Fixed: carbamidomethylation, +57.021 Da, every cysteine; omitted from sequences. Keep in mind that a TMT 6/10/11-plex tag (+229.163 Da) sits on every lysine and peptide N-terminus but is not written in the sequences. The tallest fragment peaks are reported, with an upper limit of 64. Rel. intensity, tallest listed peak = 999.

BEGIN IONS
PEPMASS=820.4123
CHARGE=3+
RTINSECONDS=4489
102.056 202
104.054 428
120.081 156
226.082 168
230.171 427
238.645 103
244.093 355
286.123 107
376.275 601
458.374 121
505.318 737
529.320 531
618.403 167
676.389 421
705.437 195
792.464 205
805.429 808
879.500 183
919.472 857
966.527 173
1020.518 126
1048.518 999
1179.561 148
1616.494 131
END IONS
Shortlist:
  ALDFENEMATAASSSSLEK	0.99
Calculated mass: 2458.2303 Da | Precursor mass error: -6.2 ppm | Share of listed intensity explained: 94% | Residues whose order the peaks leave open: A1-D3, A9-A12
Interpreted peaks:
| m/z | ion |
|---|---|
| 376.28 | y1 |
| 505.32 | y2 |
| 618.40 | y3 |
| 705.44 | y4 |
| 792.46 | y5 |
| 879.50 | y6 |
| 966.53 | y7 |
| 529.32 | b3 |
| 676.39 | b4 |
| 805.43 | b5 |
| 919.47 | b6 |
| 1048.52 | b7 |
| 1179.56 | b8 |
| 1020.52 | a7 |
| 226.08 | int(EN-H2O) |
| 244.09 | int(EN) |
| 102.06 | imm. E |
| 104.05 | imm. M |
| 120.08 | imm. F |
| 230.17 | intact tag |

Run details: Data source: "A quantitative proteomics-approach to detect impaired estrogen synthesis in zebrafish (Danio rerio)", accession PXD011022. Taxon: Danio rerio. Sample conditions: material: liver; time: 21 days exposure. Protease for the digest: trypsin. Acquisition instrument: Q Exactive.